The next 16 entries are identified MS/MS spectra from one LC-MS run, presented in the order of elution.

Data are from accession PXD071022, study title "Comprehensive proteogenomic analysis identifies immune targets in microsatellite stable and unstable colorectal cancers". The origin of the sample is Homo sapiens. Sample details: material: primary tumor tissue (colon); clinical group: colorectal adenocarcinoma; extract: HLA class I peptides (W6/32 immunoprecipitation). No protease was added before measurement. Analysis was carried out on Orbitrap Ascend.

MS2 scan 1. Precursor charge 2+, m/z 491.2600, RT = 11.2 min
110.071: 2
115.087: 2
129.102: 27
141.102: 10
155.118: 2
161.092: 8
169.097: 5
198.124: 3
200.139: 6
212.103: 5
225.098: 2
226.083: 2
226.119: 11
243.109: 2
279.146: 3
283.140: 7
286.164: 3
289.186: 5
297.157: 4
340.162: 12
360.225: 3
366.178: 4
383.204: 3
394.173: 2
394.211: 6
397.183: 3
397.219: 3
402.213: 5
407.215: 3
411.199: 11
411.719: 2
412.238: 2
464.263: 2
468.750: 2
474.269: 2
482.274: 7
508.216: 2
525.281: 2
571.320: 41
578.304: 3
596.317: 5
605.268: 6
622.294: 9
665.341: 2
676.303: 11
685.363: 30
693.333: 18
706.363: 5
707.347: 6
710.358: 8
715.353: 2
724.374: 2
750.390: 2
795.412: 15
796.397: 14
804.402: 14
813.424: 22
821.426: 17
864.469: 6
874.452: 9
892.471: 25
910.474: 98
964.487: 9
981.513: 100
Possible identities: {"APQNPNAKAA": 0.99}
Molecular formula: C41H68N14O14
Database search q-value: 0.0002
From protein: Integrin beta-4 (ITGB4, P16144)
Ion assignments: 981.513 (parent); 910.474 (y9); 571.320 (y6); 685.363 (y7); 892.471 (b9); 813.424 (y8); 693.333 (b7); 821.426 (b8); 796.397 (y8-NH3); 804.402 (b8-NH3); 340.162 (int PQN); 411.199 (b4); 226.119 (int PQ); 676.303 (b7-NH3); 141.102 (a2); 874.452 (b9-H2O); 622.294 (b6); 161.092 (y2); 482.274 (int PNAKA); 283.140 (int PNA); 200.139 (int AK); 864.469 (a9); 605.268 (b6-NH3); 402.213 (b8-H2O++); 169.097 (b2); 212.103 (int NP); 289.186 (y3); 297.157 (b3); 360.225 (y4); 198.124 (int PQ-CO); 383.204 (a4); 279.146 (b3-H2O); 407.215 (y8++); 286.164 (y6++); 397.183 (int NPNA); 243.109 (int QN); 394.173 (b4-NH3); 474.269 (y5); 665.341 (a7)

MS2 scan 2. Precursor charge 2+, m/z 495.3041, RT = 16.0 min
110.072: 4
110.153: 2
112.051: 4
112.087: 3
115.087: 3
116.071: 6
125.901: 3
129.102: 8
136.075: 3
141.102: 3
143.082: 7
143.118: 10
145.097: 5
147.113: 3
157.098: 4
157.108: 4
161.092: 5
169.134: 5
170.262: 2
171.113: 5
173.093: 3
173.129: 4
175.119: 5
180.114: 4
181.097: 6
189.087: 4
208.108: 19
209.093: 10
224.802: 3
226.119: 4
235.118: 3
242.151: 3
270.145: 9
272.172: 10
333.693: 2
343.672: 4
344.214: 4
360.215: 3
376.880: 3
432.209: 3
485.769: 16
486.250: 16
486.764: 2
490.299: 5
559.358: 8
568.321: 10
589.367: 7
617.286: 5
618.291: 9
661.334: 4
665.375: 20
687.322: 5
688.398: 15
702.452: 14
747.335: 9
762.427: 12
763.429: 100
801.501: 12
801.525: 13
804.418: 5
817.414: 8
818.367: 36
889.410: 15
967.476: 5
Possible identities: {"STVLVKNTK": 0.90}
Molecular formula: C43H80N12O14
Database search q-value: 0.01
From protein: Junctional adhesion molecule-like (JAML, Q86YT9)
Ion assignments: 702.452 (y6); 801.525 (y7); 270.145 (b3-H2O); 129.102 (y1-H2O); 589.367 (y5); 490.299 (y4); 161.092 (a2); 189.087 (b2); 147.113 (y1)

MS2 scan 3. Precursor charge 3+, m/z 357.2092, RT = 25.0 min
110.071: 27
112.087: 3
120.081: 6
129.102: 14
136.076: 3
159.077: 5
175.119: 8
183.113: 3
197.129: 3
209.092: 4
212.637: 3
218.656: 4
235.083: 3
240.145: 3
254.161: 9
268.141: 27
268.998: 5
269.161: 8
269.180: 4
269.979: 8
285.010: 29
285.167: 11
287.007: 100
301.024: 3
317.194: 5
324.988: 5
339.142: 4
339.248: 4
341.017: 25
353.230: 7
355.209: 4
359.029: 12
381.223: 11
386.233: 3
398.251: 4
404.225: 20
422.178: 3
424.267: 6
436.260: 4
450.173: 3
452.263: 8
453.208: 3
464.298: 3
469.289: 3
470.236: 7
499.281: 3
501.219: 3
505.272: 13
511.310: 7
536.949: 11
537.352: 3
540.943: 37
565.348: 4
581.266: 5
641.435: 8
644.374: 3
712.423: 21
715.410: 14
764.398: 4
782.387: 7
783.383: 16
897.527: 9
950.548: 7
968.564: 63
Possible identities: {"TPRPLTSARA": 0.99}
Molecular formula: C45H80N16O14
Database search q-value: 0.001
From protein: Ribosomal RNA processing protein 1 homolog A (RRP1, P56182)
Ion assignments: 968.564 (y9); 404.225 (y4); 715.410 (y7); 505.272 (y5); 452.263 (b4); 950.548 (y9-H2O); 424.267 (a4); 317.194 (y3); 355.209 (b3); 436.260 (y8++); 565.348 (b5); 112.087 (imm R-NH3); 537.352 (a5); 464.298 (int PRPL)

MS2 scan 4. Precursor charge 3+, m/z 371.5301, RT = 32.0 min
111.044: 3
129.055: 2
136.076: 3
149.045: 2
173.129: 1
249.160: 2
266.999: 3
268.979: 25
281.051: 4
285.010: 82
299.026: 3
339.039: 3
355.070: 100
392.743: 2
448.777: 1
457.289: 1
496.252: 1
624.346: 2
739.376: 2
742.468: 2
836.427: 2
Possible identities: {"YIPDKTGRY": 0.90}
Molecular formula: C51H77N13O15
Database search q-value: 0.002
From protein: Filamin-B (FLNB, O75369)
Ion assignments: 136.076 (imm Y); 739.376 (y6); 836.427 (y7); 624.346 (y5); 249.160 (a2); 496.252 (y4)

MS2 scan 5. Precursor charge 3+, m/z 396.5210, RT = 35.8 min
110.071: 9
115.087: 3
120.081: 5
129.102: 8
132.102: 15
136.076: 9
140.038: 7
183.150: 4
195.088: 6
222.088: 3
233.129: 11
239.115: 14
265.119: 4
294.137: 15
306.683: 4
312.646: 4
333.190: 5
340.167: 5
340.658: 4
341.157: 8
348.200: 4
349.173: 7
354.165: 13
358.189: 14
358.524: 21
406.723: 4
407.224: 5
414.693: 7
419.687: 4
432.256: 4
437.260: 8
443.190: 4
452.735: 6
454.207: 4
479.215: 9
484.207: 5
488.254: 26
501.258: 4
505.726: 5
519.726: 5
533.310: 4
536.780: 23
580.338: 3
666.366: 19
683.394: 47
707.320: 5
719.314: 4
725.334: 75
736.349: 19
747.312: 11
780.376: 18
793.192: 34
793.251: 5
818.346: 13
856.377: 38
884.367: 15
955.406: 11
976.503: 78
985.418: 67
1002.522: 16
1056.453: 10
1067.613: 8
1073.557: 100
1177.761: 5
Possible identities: {"THDRNTMEAL": 0.99}
Molecular formula: C47H78N16O18S
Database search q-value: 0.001
From protein: Thymidine kinase, cytosolic (TK1, P04183)
Ion assignments: 725.334 (b6); 985.418 (b8); 856.377 (b7); 132.102 (y1); 239.115 (b2); 354.165 (b6-H2O++); 1056.453 (b9); 110.071 (imm H); 484.207 (b8-H2O++); 519.726 (b9-H2O++); 707.320 (b6-H2O); 419.687 (b7-H2O++); 312.646 (b5++)

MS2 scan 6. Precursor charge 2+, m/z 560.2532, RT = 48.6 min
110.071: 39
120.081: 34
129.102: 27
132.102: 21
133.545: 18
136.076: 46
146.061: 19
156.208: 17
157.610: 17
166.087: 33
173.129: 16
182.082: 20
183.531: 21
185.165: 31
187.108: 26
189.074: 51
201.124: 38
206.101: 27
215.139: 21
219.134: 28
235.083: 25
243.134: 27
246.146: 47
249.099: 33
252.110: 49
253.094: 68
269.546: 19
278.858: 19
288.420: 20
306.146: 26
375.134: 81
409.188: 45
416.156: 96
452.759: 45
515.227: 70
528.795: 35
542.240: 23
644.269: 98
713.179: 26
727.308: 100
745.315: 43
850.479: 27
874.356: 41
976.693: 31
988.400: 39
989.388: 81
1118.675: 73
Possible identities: {"DHYVETENI": 0.99}
Molecular formula: C48H70N12O19
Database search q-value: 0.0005
From protein: TGF-beta-activated kinase 1 and MAP3K7-binding protein 2 (TAB2, Q9NYJ8)
Ion assignments: 727.308 (b6-H2O); 644.269 (b5); 416.156 (b3); 515.227 (b4); 253.094 (b2); 246.146 (y2); 136.076 (imm Y); 745.315 (b6); 874.356 (b7); 988.400 (b8); 110.071 (imm H); 235.083 (b2-H2O); 132.102 (y1)

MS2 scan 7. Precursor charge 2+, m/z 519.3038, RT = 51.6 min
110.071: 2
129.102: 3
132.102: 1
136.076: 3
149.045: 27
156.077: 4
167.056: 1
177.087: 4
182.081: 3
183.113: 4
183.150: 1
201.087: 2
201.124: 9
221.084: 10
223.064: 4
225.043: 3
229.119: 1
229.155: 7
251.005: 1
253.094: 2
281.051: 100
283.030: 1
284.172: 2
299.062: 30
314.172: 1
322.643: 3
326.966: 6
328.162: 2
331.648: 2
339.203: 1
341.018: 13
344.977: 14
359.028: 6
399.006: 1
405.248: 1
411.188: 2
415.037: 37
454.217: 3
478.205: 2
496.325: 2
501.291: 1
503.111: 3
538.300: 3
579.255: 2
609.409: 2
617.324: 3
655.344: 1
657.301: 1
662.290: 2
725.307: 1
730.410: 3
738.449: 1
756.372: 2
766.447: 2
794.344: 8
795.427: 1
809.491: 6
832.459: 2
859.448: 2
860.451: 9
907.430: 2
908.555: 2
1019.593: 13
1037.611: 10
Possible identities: {"EVAELLVKH": 0.90}
Molecular formula: C47H80N12O14
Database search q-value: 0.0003
From protein: Poly [ADP-ribose] polymerase tankyrase-2 (TNKS2, Q9H2K2)
Ion assignments: 201.124 (a2); 809.491 (y7); 156.077 (y1); 609.409 (y5); 908.555 (y8); 496.325 (y4); 110.071 (imm H); 411.188 (b4-H2O); 284.172 (y2); 405.248 (y7++); 738.449 (y6); 229.119 (b2)

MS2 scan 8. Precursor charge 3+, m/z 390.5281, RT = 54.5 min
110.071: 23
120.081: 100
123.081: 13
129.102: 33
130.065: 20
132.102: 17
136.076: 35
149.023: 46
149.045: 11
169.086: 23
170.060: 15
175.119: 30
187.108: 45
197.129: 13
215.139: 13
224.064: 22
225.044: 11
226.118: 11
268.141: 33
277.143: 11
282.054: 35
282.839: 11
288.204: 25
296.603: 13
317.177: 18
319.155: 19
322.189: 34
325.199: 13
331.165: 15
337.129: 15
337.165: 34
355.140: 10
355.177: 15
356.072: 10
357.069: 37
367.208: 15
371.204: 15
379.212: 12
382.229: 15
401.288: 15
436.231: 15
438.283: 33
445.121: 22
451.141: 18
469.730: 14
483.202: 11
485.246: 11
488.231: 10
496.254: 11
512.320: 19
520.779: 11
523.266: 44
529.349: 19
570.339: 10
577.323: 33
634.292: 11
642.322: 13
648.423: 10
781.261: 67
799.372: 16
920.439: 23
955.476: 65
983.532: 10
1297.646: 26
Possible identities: {"DVRFESNFR": 0.99}
Molecular formula: C51H76N16O16
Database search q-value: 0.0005
From protein: Inactive glycosyltransferase 25 family member 3 (CERCAM, Q5T4B2)
Ion assignments: 120.081 (imm F); 955.476 (y7); 187.108 (a2); 523.266 (y4); 322.189 (y2); 175.119 (y1); 799.372 (y6); 436.231 (y3); 371.204 (b3); 469.730 (y7-NH3++); 634.292 (y5-H2O)

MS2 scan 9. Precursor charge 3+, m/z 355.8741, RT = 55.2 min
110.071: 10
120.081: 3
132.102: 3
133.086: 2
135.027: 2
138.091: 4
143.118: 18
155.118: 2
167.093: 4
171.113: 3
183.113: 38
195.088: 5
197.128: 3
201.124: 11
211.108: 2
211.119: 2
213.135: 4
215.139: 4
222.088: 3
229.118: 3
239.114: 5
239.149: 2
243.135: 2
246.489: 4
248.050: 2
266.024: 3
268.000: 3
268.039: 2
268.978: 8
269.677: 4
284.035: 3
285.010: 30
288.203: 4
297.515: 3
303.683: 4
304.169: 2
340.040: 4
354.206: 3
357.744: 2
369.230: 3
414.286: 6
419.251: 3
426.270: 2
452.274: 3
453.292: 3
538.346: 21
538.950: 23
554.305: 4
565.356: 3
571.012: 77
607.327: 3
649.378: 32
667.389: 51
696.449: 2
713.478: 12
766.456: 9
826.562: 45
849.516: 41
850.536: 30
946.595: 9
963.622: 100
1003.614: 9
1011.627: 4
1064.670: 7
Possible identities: {"EVAVEIHRL": 0.99}
Molecular formula: C47H80N14O14
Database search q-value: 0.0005
From protein: Intermembrane lipid transfer protein VPS13D (VPS13D, Q5THJ4)
Ion assignments: 667.389 (y5); 649.378 (y5-H2O); 538.346 (y4); 201.124 (a2); 110.071 (imm H); 766.456 (y6); 288.203 (y2); 213.135 (y3++); 269.677 (y4++); 229.118 (b2); 132.102 (y1); 419.251 (y7++); 211.108 (b2-H2O)

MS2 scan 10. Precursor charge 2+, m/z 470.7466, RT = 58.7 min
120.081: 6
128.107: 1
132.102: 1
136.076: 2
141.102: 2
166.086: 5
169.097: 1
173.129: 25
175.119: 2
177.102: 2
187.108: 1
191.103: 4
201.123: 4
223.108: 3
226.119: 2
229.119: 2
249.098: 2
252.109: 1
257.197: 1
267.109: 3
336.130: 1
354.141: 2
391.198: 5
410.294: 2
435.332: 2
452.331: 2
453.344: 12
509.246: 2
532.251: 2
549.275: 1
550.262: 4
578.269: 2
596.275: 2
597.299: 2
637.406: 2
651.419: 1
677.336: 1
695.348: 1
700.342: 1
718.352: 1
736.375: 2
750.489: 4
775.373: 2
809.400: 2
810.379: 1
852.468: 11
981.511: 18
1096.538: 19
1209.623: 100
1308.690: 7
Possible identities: {"NHSGISVNI": 0.90}
Molecular formula: C39H65N13O14
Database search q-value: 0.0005
From protein: Voltage-gated purine nucleotide uniporter SLC17A9 (SLC17A9, Q9BYT1)
Ion assignments: 596.275 (b6); 578.269 (b6-H2O); 229.119 (y2-NH3); 509.246 (b5); 252.109 (b2); 132.102 (y1); 695.348 (b7); 677.336 (b7-H2O)
Apparently also in the isolation window: EHSPVPAGF, 2+, precursor 470.73. Ions: 166.086 (y1); 223.108 (y2); 267.109 (b2); 354.141 (b3); 391.198 (y4); 550.262 (b5); 718.352 (b7); 775.373 (b8)

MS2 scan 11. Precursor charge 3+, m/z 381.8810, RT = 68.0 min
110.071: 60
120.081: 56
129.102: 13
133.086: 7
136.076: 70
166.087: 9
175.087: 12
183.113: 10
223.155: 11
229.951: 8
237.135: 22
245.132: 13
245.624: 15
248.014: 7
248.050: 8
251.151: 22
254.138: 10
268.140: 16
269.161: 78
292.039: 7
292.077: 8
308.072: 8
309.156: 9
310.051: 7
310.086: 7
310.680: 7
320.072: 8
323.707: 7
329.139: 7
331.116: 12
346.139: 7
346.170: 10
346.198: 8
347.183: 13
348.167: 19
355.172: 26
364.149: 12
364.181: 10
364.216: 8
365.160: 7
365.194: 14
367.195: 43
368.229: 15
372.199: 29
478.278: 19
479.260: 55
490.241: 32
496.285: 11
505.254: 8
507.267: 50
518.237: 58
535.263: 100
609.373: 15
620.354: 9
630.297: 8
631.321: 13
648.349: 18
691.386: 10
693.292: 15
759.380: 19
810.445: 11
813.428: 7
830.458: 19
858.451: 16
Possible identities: {"QRSYLQVHL": 0.99}
Molecular formula: C51H82N16O14
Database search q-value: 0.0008
From protein: Zinc finger protein 45 (ZNF45, Q02386)
Ion assignments: 535.263 (b4); 269.161 (y2); 136.076 (imm Y); 110.071 (imm H); 518.237 (b4-NH3); 479.260 (y4-NH3); 507.267 (a4); 372.199 (b3); 355.172 (b3-NH3); 251.151 (y2-H2O); 237.135 (int VH); 478.278 (y4-H2O); 759.380 (b6-NH3); 648.349 (b5); 268.140 (b2-NH3); 858.451 (b7-NH3); 368.229 (y3); 609.373 (y5); 365.194 (int QVH); 631.321 (b5-NH3); 496.285 (y4); 620.354 (a5)

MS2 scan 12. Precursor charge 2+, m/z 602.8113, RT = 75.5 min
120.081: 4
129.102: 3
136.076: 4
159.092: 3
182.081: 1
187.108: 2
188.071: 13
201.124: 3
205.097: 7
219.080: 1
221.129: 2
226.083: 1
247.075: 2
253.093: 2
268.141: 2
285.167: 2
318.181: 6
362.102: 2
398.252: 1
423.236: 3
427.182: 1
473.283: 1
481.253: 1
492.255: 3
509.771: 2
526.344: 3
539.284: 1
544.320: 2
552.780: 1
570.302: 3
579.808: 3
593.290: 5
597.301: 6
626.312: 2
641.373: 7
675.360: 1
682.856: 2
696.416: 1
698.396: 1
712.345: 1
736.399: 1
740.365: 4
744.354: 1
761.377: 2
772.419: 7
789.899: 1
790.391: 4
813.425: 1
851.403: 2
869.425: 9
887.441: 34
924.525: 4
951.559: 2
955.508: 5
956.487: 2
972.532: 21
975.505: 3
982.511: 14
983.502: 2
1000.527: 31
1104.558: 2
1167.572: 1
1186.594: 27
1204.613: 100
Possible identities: {"QRIKDMDLW": 0.99}
Molecular formula: C53H85N15O15S
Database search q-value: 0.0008
From protein: Eukaryotic translation initiation factor 3 subunit A (EIF3A, Q14152)
Ion assignments: 1204.613 (parent); 887.441 (b7); 1000.527 (b8); 972.532 (a8); 982.511 (b8-H2O); 869.425 (b7-H2O); 641.373 (b5); 772.419 (b6); 205.097 (y1); 318.181 (y2); 492.255 (b8-NH3++); 159.092 (imm W); 526.344 (b4); 983.502 (b8-NH3); 285.167 (b2); 362.102 (int DMD); 268.141 (b2-NH3); 398.252 (b3)

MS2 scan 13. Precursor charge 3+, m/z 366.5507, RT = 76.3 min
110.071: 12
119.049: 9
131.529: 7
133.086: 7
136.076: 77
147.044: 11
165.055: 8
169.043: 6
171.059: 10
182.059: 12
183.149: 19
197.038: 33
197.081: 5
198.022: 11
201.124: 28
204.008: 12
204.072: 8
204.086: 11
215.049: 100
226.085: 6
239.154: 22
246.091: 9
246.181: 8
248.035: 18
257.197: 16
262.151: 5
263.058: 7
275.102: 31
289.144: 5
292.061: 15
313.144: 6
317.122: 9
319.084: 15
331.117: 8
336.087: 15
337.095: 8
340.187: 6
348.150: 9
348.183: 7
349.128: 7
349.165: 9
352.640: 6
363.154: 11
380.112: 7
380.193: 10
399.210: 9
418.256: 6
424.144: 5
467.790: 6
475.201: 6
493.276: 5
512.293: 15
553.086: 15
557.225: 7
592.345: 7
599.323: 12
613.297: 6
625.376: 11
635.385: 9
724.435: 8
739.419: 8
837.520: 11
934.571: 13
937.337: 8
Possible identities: {"YPLEIHVKV": 0.99}
Molecular formula: C53H84N12O13
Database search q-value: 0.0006
From protein: Cadherin-17 (CDH17, Q12864)
Ion assignments: 136.076 (imm Y); 934.571 (y8); 110.071 (imm H); 837.520 (y7); 246.181 (y2); 724.435 (y6); 467.790 (y8++)

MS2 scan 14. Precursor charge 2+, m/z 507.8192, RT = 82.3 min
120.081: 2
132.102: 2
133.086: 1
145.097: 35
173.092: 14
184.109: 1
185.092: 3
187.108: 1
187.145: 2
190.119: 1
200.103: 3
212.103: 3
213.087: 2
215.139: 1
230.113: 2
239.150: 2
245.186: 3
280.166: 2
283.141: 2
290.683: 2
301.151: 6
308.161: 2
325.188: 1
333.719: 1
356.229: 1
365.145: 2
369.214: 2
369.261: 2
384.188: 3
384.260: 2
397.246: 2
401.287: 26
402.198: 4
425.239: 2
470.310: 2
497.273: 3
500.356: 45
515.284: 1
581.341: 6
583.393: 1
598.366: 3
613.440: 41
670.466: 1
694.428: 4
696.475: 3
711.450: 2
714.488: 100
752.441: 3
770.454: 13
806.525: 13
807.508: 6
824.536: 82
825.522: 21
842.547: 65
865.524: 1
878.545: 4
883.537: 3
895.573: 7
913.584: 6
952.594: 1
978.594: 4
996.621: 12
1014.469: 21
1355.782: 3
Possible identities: {"TAQTLVRIL": 0.99}
Molecular formula: C45H83N13O13
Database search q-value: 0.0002
From protein: Interleukin enhancer-binding factor 2 (ILF2, Q12905)
Ion assignments: 714.488 (y6); 824.536 (y7-H2O); 842.547 (y7); 500.356 (y4); 613.440 (y5); 145.097 (a2); 401.287 (y3); 825.522 (y7-NH3); 173.092 (b2); 770.454 (b7); 895.573 (y8-H2O); 301.151 (b3); 913.584 (y8); 402.198 (b4); 384.188 (b4-H2O); 212.103 (int QT-H2O); 696.475 (y6-H2O); 245.186 (y2); 752.441 (b7-H2O); 497.273 (b5-H2O); 883.537 (b8); 200.103 (int AQ); 470.310 (int TLVR); 230.113 (int QT); 132.102 (y1); 187.145 (int TL-CO); 283.141 (b3-H2O); 369.261 (int LVR); 384.260 (y3-NH3); 215.139 (int TL); 515.284 (b5); 865.524 (b8-H2O)

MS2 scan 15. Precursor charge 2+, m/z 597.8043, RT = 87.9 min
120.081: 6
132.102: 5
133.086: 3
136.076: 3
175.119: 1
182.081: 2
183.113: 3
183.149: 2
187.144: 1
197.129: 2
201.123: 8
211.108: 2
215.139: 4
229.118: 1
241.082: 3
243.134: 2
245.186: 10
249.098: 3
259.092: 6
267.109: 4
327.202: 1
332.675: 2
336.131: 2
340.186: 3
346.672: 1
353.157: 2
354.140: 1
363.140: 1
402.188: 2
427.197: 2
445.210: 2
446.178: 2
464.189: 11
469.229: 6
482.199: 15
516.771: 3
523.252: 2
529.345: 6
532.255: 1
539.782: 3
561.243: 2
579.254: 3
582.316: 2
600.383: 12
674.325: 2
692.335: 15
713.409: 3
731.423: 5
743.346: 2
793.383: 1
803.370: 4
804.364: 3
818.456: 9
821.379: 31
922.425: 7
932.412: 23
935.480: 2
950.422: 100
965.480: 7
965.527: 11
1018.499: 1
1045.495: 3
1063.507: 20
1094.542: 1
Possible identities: {"EHSQPLEELL": 0.99}
Molecular formula: C52H83N13O19
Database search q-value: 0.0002
From protein: Fanconi anemia group D2 protein (FANCD2, Q9BXW9)
Ion assignments: 950.422 (b8); 821.379 (b7); 932.412 (b8-H2O); 1063.507 (b9); 482.199 (b4); 692.335 (b6); 464.189 (b4-H2O); 245.186 (y2); 922.425 (a8); 469.229 (int PLEE); 259.092 (int EE); 132.102 (y1); 803.370 (b7-H2O); 215.139 (int LE-CO); 267.109 (b2); 340.186 (int PLE); 241.082 (int EE-H2O); 579.254 (b5); 1045.495 (b9-H2O); 713.409 (y6); 249.098 (b2-H2O); 674.325 (b6-H2O); 353.157 (int HSQ); 582.316 (int PLEEL); 336.131 (b3-H2O); 561.243 (b5-H2O); 243.134 (int LE); 523.252 (b9-H2O++); 402.188 (b7-H2O++); 532.255 (b9++); 793.383 (a7); 354.140 (b3); 346.672 (b6++)
Apparently also in the isolation window: EVFSMAGVVVR, 2+, precursor 597.32. Ions: 175.119 (y1); 229.118 (b2); 529.345 (y5); 600.383 (y6); 731.423 (y7); 818.456 (y8); 965.527 (y9)

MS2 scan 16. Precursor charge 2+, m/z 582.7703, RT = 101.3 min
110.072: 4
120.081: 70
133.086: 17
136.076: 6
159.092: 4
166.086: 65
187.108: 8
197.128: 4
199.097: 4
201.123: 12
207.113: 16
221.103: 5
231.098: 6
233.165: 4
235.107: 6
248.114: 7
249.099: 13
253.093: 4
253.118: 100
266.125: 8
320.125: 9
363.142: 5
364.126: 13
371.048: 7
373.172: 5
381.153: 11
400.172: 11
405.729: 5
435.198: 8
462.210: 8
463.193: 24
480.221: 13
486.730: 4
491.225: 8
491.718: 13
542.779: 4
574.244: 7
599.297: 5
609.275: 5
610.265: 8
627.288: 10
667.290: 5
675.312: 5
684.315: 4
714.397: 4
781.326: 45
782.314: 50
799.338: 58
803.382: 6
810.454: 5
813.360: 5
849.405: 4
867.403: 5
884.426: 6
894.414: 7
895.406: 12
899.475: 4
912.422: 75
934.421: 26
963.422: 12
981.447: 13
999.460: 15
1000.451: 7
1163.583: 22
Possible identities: {"QHDVFGDISF": 0.99}
Molecular formula: C53H73N13O17
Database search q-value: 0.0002
From protein: Cdc42 effector protein 3 (CDC42EP3, Q9UKI2)
Ion assignments: 253.118 (y2); 912.422 (b8); 120.081 (imm F); 166.086 (y1); 799.338 (b7); 782.314 (b7-NH3); 781.326 (b7-H2O); 463.193 (b4-NH3); 999.460 (b9); 249.099 (b2-NH3); 981.447 (b9-H2O); 491.718 (b9-NH3++); 364.126 (b3-NH3); 480.221 (b4); 201.123 (int IS); 400.172 (b7++); 381.153 (b3); 627.288 (b5); 320.125 (int FGD); 266.125 (b2); 491.225 (b9-H2O++); 462.210 (b4-H2O); 610.265 (b5-NH3); 248.114 (b2-H2O); 894.414 (b8-H2O); 884.426 (a8); 235.107 (y2-H2O); 363.142 (b3-H2O); 667.290 (b6-NH3); 599.297 (a5); 373.172 (int GDIS); 609.275 (b5-H2O); 253.093 (int HD); 684.315 (b6); 110.072 (imm H)